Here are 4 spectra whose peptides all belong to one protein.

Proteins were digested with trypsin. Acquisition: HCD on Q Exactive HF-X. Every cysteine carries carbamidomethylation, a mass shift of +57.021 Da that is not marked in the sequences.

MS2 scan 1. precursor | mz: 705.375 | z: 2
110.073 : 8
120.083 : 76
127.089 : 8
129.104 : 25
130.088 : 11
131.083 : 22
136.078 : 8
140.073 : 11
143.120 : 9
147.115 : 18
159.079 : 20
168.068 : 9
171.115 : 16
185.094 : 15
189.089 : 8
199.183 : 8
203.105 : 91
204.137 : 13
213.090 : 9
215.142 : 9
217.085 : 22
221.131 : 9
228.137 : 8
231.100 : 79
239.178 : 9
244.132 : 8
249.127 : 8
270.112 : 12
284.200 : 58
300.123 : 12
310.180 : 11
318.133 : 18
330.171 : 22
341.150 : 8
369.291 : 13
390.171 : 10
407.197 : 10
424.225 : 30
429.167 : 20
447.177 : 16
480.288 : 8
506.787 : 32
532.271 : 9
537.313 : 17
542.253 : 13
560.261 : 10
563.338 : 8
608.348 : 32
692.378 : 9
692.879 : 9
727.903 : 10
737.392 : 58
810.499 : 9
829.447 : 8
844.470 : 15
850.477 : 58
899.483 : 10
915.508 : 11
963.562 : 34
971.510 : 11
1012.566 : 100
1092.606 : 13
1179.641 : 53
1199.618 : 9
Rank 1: TESELIEALNYK 90%
Matched peaks:
147.12: y1
310.18: y2
424.23: y3
537.31: y4
608.35: y5
737.39: y6
850.48: y7
963.56: y8
1092.61: y9
1179.64: y10
231.10: b2
318.13: b3
447.18: b4
560.26: b5
129.10: y1-H2O
130.09: y1-NH3
407.20: y3-NH3
213.09: b2-H2O
300.12: b3-H2O
429.17: b4-H2O
542.25: b5-H2O
203.11: a2
532.27: a5
189.09: int. ES-CO
217.09: int. ES
228.14: int. LN
330.17: int. SEL
136.08: immonium Y

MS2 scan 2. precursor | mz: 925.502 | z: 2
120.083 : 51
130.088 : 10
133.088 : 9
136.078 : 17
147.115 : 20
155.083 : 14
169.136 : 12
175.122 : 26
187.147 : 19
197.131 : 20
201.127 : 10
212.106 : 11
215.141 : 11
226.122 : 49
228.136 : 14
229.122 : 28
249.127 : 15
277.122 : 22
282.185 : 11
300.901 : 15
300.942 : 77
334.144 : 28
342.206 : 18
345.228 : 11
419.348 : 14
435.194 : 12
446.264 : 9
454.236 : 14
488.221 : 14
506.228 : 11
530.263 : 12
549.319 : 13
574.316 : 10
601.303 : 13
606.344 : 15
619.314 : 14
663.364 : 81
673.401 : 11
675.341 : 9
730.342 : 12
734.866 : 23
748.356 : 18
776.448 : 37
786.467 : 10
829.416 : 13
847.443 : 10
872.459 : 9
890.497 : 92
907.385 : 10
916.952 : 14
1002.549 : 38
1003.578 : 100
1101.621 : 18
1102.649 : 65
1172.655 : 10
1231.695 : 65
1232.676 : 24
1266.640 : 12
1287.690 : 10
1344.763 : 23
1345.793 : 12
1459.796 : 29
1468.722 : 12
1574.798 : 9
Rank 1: ATAFDLEVLNLGGGFGIR 90%
Matched peaks:
175.12: y1
345.23: y3
549.32: y5
606.34: y6
663.36: y7
776.45: y8
890.50: y9
1003.58: y10
1102.65: y11
1231.70: y12
1344.76: y13
1459.80: y14
506.23: b5
619.31: b6
748.36: b7
847.44: b8
155.08: b2-H2O
226.12: b3-H2O
488.22: b5-H2O
601.30: b6-H2O
730.34: b7-H2O
829.42: b8-H2O
201.13: int. DL-CO
228.14: int. LN
229.12: int. DL
342.21: int. LEV
120.08: immonium F
Likely also present: FEGTEDAVDTIVQAVEK (2+, m/z 925.96): y1 147.12, b2 277.12, b3 334.14, b4 435.19, y4 446.26, y10 1101.62, y12 1287.69, y15 1574.80

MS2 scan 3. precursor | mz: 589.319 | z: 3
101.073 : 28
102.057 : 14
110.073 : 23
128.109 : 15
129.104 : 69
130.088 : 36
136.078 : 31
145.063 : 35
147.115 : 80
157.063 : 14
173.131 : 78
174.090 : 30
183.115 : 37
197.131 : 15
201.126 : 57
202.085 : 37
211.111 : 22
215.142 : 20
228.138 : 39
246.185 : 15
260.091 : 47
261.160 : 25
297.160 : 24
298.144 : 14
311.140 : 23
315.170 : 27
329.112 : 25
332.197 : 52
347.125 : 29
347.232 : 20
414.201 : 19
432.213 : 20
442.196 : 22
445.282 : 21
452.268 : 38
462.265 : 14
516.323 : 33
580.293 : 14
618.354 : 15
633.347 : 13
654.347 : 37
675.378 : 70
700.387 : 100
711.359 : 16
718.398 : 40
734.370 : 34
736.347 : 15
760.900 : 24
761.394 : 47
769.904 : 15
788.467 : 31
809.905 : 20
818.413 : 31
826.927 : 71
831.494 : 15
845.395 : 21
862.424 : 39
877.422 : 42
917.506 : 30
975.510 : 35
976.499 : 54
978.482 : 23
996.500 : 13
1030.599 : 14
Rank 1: INQENHLEIGGVDTVK 90%
Matched peaks:
147.12: y1
246.19: y2
347.23: y3
462.27: y4
618.35: y6
675.38: y7
788.47: y8
917.51: y9
1030.60: y10
769.90: y14++
826.93: y15++
228.14: b2
736.35: b6
978.48: b8
129.10: y1-H2O
130.09: y1-NH3
760.90: y14-H2O++
761.39: y14-NH3++
818.41: y15-NH3++
211.11: b2-NH3
101.07: immonium Q
102.06: immonium E
110.07: immonium H

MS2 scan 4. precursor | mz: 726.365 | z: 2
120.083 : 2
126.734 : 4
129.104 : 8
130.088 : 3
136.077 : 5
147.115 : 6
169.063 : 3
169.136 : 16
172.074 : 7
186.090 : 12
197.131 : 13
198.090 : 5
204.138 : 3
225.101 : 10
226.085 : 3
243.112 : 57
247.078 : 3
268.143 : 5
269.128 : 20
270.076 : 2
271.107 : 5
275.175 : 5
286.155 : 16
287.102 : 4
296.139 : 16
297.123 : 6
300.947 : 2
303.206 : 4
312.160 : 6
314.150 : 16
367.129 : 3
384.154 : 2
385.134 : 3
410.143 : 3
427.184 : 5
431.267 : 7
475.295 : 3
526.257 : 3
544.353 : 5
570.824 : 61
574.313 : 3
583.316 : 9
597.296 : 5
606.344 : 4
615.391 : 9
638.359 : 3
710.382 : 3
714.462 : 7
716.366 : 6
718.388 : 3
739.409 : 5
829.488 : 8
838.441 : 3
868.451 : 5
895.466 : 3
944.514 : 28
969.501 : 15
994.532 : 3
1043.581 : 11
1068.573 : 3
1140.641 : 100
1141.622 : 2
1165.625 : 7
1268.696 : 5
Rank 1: GNDPVTETYSIAGK 99%
Matched peaks:
147.12: y1
204.14: y2
275.18: y3
475.30: y5
638.36: y6
739.41: y7
868.45: y8
969.50: y9
1068.57: y10
1165.63: y11
583.32: y11++
172.07: b2
287.10: b3
384.15: b4
129.10: y1-H2O
130.09: y1-NH3
574.31: y11-H2O++
270.08: b3-NH3
367.13: b4-NH3
136.08: immonium Y

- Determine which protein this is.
  Diaminopimelate decarboxylase (lysA, A0AAW9KA19, Carnobacterium maltaromaticum).

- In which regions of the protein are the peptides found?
  INQENHLEIGGVDTVK (12-27), TESELIEALNYK (116-127), ATAFDLEVLNLGGGFGIR (238-255), GNDPVTETYSIAGK (349-362).

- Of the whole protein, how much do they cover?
  14% (60 of 439 residues).